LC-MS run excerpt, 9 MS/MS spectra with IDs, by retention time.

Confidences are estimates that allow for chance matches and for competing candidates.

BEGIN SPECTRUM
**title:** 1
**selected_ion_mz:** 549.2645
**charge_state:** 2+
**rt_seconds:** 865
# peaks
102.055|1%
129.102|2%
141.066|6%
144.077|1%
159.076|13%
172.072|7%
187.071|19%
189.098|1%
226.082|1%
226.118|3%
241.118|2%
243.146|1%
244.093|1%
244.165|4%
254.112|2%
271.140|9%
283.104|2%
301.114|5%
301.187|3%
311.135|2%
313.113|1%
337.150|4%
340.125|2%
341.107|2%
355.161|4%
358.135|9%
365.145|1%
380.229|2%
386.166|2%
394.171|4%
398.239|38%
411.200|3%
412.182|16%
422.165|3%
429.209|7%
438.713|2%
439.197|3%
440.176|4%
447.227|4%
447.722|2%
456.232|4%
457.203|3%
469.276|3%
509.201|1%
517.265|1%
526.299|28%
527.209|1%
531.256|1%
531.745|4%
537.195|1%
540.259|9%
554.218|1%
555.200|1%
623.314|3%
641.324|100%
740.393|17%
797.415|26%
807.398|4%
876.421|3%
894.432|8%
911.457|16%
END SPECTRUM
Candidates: {"GENGVDGAPGPK": 0.99}
Interpreted peaks: [(102.06, "immonium E"), (129.10, "y1-H2O"), (144.08, "int(NG-CO)"), (159.08, "a2"), (172.07, "int(NG)"), (187.07, "b2"), (226.08, "int(EN-H2O)"), (226.12, "int(GAP)"), (244.09, "int(EN)"), (244.17, "y2"), (271.14, "int(NGV)"), (283.10, "b3-H2O"), (301.11, "b3"), (301.19, "y3"), (340.13, "b4-H2O"), (341.11, "b4-NH3"), (358.14, "b4"), (380.23, "y4-H2O"), (386.17, "int(NGVD)"), (398.24, "y4"), (429.21, "a5"), (439.20, "b5-H2O"), (440.18, "b5-NH3"), (447.23, "y10-H2O++"), (447.72, "y10-NH3++"), (456.23, "y10++"), (457.20, "b5"), (469.28, "y5"), (526.30, "y6"), (540.26, "p-H2O++"), (554.22, "b6-H2O"), (555.20, "b6-NH3"), (623.31, "y7-H2O"), (641.32, "y7"), (740.39, "y8"), (797.42, "y9"), (894.43, "y10-NH3"), (911.46, "y10")]

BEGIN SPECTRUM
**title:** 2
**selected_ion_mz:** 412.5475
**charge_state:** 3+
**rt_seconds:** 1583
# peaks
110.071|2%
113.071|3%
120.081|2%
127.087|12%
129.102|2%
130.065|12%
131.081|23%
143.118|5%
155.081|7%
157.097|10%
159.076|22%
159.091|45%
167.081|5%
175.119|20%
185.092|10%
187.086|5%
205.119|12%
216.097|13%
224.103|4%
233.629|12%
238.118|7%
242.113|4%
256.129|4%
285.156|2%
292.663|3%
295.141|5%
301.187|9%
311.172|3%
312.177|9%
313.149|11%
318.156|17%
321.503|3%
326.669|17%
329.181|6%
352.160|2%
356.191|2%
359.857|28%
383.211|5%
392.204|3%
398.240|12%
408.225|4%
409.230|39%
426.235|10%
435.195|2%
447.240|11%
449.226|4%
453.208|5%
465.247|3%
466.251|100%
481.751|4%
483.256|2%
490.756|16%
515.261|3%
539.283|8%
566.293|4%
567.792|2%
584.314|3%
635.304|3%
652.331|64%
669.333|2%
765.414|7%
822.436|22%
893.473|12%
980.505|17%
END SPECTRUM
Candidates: {"TGPSAGLWGPHR": 0.99}
Interpreted peaks: [(110.07, "immonium H"), (127.09, "int(GP-CO)"), (131.08, "a2"), (155.08, "int(GP)"), (157.10, "int(PS-CO)"), (159.08, "b2"), (159.09, "immonium W"), (167.08, "int(PS-H2O)"), (175.12, "y1"), (185.09, "int(PS)"), (205.12, "y3++"), (216.10, "int(SAG)"), (224.10, "int(GPS-H2O)"), (233.63, "y4++"), (238.12, "b3-H2O"), (242.11, "int(GPS)"), (256.13, "b3"), (312.18, "y2"), (313.15, "int(GPSA)"), (318.16, "y5-NH3++"), (326.67, "y5++"), (329.18, "int(SAGL)"), (359.86, "y10+++"), (383.21, "y6++"), (392.20, "y3-NH3"), (409.23, "y3"), (426.24, "int(PSAGL)"), (447.24, "y8++"), (449.23, "y4-NH3"), (453.21, "b6-H2O"), (466.25, "y4"), (481.75, "y9-H2O++"), (490.76, "y9++"), (539.28, "y10++"), (566.29, "b7-H2O"), (567.79, "y11++"), (635.30, "y5-NH3"), (652.33, "y5"), (765.41, "y6"), (822.44, "y7"), (893.47, "y8"), (980.51, "y9")]

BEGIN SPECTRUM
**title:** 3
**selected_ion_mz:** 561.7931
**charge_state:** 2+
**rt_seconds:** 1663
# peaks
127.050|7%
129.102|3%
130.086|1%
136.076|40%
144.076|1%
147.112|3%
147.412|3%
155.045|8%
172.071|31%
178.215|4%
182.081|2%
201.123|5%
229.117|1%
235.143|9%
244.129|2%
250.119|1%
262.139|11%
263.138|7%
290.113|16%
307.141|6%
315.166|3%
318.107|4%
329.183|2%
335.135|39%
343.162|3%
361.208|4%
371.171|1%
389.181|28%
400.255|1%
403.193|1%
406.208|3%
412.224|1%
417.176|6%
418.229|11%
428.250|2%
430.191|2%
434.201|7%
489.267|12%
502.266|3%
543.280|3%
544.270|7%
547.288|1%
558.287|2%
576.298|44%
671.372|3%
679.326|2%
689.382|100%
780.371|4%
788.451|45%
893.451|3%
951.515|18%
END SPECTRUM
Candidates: {"GNYVLSAGVDK": 0.99}
Interpreted peaks: [(129.10, "y1-H2O"), (130.09, "y1-NH3"), (136.08, "immonium Y"), (144.08, "a2"), (147.11, "y1"), (155.05, "b2-NH3"), (172.07, "b2"), (201.12, "int(LS)"), (235.14, "int(YV-CO)"), (244.13, "y2-H2O"), (262.14, "y2"), (263.14, "int(YV)"), (307.14, "a3"), (315.17, "int(SAGV)"), (318.11, "b3-NH3"), (329.18, "int(LSAG)"), (335.14, "b3"), (343.16, "int(AGVD)"), (361.21, "y3"), (406.21, "a4"), (417.18, "b4-NH3"), (418.23, "y4"), (434.20, "b4"), (489.27, "y5"), (547.29, "b5"), (558.29, "y6-H2O"), (576.30, "y6"), (671.37, "y7-H2O"), (689.38, "y7"), (788.45, "y8"), (951.52, "y9")]

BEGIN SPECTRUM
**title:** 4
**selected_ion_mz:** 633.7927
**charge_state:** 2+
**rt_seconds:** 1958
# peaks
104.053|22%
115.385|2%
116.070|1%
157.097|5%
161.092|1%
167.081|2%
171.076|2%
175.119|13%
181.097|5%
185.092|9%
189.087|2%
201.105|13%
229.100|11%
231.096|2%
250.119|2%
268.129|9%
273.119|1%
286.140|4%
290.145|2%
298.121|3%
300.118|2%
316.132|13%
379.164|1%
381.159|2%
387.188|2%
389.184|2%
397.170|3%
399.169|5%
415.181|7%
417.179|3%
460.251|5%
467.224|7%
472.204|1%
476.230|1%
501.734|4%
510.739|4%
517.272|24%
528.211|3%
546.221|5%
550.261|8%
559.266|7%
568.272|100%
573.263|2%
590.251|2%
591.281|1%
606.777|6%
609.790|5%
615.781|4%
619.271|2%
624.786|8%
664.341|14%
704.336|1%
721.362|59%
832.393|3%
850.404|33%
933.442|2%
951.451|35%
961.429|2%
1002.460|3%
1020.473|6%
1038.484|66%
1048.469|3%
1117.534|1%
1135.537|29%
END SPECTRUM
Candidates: {"MPSTEGFGGLDR": 0.99}
Interpreted peaks: [(104.05, "immonium M"), (157.10, "int(PS-CO)"), (161.09, "int(ST-CO)"), (167.08, "int(PS-H2O)"), (171.08, "int(ST-H2O)"), (175.12, "y1"), (185.09, "int(PS)"), (189.09, "int(ST)"), (201.11, "a2"), (229.10, "b2"), (231.10, "int(TE)"), (268.13, "int(PST-H2O)"), (273.12, "y2-NH3"), (286.14, "int(PST)"), (290.15, "y2"), (298.12, "b3-H2O"), (316.13, "b3"), (389.18, "a4"), (399.17, "b4-H2O"), (415.18, "int(PSTE)"), (417.18, "b4"), (460.25, "y4"), (467.22, "y9-H2O++"), (472.20, "int(PSTEG)"), (476.23, "y9++"), (510.74, "y10-H2O++"), (517.27, "y5"), (528.21, "b5-H2O"), (546.22, "b5"), (559.27, "y11-H2O++"), (568.27, "y11++"), (619.27, "int(PSTEGF)"), (624.79, "p-H2O++"), (664.34, "y6"), (704.34, "y7-NH3"), (721.36, "y7"), (832.39, "y8-H2O"), (850.40, "y8"), (933.44, "y9-H2O"), (951.45, "y9"), (1020.47, "y10-H2O"), (1038.48, "y10"), (1117.53, "y11-H2O"), (1135.54, "y11")]

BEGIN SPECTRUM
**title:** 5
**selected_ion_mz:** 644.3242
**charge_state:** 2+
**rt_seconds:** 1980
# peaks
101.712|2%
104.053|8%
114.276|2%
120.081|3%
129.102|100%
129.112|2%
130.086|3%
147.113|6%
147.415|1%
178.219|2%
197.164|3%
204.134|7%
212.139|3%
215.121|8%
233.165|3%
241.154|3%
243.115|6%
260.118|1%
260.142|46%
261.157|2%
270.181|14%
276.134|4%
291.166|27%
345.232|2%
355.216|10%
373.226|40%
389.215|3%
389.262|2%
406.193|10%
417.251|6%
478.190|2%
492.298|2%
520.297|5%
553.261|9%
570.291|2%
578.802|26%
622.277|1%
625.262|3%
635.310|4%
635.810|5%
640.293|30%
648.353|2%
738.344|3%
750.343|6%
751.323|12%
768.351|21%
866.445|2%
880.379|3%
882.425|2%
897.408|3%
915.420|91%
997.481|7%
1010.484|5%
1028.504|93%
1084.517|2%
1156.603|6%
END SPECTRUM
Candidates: {"MKIFQSFDSGK": 0.99}
Interpreted peaks: [(104.05, "immonium M"), (120.08, "immonium F"), (129.10, "y1-H2O"), (130.09, "y1-NH3"), (147.11, "y1"), (204.13, "y2"), (233.17, "int(IF-CO)"), (243.12, "b2-NH3"), (260.14, "b2"), (261.16, "int(IF)"), (276.13, "int(FQ)"), (291.17, "y3"), (345.23, "a3"), (355.22, "b3-H2O"), (373.23, "b3"), (389.22, "int(IFQ)"), (406.19, "y4"), (478.19, "int(QSFD)"), (492.30, "a4"), (520.30, "b4"), (553.26, "y5"), (570.29, "y10-NH3++"), (578.80, "y10++"), (622.28, "y6-H2O"), (635.81, "p-NH3++"), (640.29, "y6"), (648.35, "b5"), (750.34, "y7-H2O"), (751.32, "y7-NH3"), (768.35, "y7"), (897.41, "y8-H2O"), (915.42, "y8"), (997.48, "b8"), (1010.48, "y9-H2O"), (1028.50, "y9"), (1084.52, "b9"), (1156.60, "y10")]

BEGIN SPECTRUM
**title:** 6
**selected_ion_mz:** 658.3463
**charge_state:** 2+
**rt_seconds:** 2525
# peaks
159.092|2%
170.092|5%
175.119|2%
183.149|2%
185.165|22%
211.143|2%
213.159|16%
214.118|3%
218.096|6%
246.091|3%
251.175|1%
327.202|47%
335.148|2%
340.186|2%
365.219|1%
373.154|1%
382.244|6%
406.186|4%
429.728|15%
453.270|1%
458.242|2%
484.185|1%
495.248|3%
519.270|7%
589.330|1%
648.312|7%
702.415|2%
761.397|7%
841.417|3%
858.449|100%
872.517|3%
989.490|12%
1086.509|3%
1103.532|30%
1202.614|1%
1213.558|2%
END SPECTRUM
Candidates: {"LVNMPLELAC[Carbamidomethyl]R": 0.99}
Interpreted peaks: [(175.12, "y1"), (183.15, "int(PL-CO)"), (185.17, "a2"), (211.14, "int(PL)"), (213.16, "b2"), (214.12, "int(VN)"), (218.10, "int(NM-CO)"), (246.09, "int(NM)"), (327.20, "b3"), (335.15, "y2"), (340.19, "int(PLE)"), (406.19, "y3"), (429.73, "y7++"), (453.27, "int(PLEL)"), (458.24, "b4"), (495.25, "y8++"), (519.27, "y4"), (648.31, "y5"), (761.40, "y6"), (841.42, "y7-NH3"), (858.45, "y7"), (989.49, "y8"), (1086.51, "y9-NH3"), (1103.53, "y9")]

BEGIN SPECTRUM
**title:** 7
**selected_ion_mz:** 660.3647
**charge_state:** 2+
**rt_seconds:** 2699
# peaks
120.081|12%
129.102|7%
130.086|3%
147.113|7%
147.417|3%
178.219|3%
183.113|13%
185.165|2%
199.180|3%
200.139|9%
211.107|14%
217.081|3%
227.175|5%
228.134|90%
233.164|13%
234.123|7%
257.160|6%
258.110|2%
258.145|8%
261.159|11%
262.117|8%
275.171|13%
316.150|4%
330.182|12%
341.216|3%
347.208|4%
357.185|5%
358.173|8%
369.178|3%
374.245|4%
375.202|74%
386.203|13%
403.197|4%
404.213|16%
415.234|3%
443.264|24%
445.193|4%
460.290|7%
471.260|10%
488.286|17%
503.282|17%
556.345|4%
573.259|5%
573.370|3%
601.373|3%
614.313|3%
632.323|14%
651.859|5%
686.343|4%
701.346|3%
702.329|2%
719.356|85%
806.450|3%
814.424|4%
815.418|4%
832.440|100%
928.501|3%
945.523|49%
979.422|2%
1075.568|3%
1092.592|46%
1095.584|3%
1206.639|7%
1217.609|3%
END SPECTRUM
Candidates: {"LNFLLSEVEQK": 0.99}
Interpreted peaks: [(120.08, "immonium F"), (129.10, "y1-H2O"), (130.09, "y1-NH3"), (147.11, "y1"), (199.18, "int(LL-CO)"), (200.14, "a2"), (211.11, "b2-NH3"), (217.08, "int(SE)"), (227.18, "int(LL)"), (228.13, "b2"), (233.16, "int(FL-CO)"), (234.12, "int(NF-CO)"), (257.16, "y2-H2O"), (258.11, "int(EQ)"), (258.15, "y2-NH3"), (261.16, "int(FL)"), (262.12, "int(NF)"), (275.17, "y2"), (316.15, "int(SEV)"), (347.21, "a3"), (358.17, "b3-NH3"), (374.25, "int(FLL)"), (375.20, "b3"), (386.20, "y3-H2O"), (404.21, "y3"), (445.19, "int(SEVE)"), (460.29, "a4"), (471.26, "b4-NH3"), (488.29, "b4"), (503.28, "y4"), (573.37, "a5"), (601.37, "b5"), (614.31, "y5-H2O"), (632.32, "y5"), (701.35, "y6-H2O"), (702.33, "y6-NH3"), (719.36, "y6"), (814.42, "y7-H2O"), (815.42, "y7-NH3"), (832.44, "y7"), (928.50, "y8-NH3"), (945.52, "y8"), (1075.57, "y9-NH3"), (1092.59, "y9"), (1206.64, "y10")]

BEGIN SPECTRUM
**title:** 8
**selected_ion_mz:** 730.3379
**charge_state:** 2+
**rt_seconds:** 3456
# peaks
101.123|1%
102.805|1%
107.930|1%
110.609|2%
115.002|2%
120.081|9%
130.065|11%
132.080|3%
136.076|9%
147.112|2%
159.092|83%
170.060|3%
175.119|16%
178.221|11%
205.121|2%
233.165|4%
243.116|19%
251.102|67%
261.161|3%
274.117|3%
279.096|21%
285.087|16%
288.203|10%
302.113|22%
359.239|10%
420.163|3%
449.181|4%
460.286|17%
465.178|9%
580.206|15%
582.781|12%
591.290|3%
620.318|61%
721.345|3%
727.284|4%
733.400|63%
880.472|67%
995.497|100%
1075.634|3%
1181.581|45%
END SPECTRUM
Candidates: {"DYWDFLC[Carbamidomethyl]TALR": 0.99}
Interpreted peaks: [(120.08, "immonium F"), (136.08, "immonium Y"), (159.09, "immonium W"), (175.12, "y1"), (233.17, "int(FL-CO)"), (251.10, "a2"), (261.16, "int(FL)"), (274.12, "int(LC[Carbamidomethyl])"), (279.10, "b2"), (288.20, "y2"), (302.11, "int(WD)"), (359.24, "y3"), (449.18, "int(WDF)"), (460.29, "y4"), (465.18, "b3"), (580.21, "b4"), (582.78, "y9-NH3++"), (591.29, "y9++"), (620.32, "y5"), (727.28, "b5"), (733.40, "y6"), (880.47, "y7"), (995.50, "y8"), (1181.58, "y9")]

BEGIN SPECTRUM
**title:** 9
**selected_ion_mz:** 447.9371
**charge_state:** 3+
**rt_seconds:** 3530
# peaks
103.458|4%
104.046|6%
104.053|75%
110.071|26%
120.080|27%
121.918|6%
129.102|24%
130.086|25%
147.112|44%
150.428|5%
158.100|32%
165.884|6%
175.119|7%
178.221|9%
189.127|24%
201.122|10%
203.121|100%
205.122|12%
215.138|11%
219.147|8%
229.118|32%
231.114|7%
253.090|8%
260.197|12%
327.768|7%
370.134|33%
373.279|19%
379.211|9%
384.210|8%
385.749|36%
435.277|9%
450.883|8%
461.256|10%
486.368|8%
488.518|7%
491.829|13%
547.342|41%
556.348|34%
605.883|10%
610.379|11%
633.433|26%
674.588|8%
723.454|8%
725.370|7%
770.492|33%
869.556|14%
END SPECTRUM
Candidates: {"MVELVHFLLLK": 0.99}
Interpreted peaks: [(104.05, "immonium M"), (110.07, "immonium H"), (120.08, "immonium F"), (129.10, "y1-H2O"), (130.09, "y1-NH3"), (147.11, "y1"), (201.12, "int(VE-CO)"), (203.12, "a2"), (229.12, "int(VE)"), (231.11, "b2"), (260.20, "y2"), (373.28, "y3"), (385.75, "y6++"), (435.28, "y7++"), (486.37, "y4"), (491.83, "y8++"), (547.34, "y9-H2O++"), (556.35, "y9++"), (605.88, "y10++"), (633.43, "y5"), (770.49, "y6"), (869.56, "y7")]

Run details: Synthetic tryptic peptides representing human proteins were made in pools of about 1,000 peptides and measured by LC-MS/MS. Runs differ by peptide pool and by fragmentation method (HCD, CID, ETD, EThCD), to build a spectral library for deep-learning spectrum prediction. Fragmentation by HCD; spectra measured on Orbitrap Fusion ETD. The sample consists of synthetic peptides.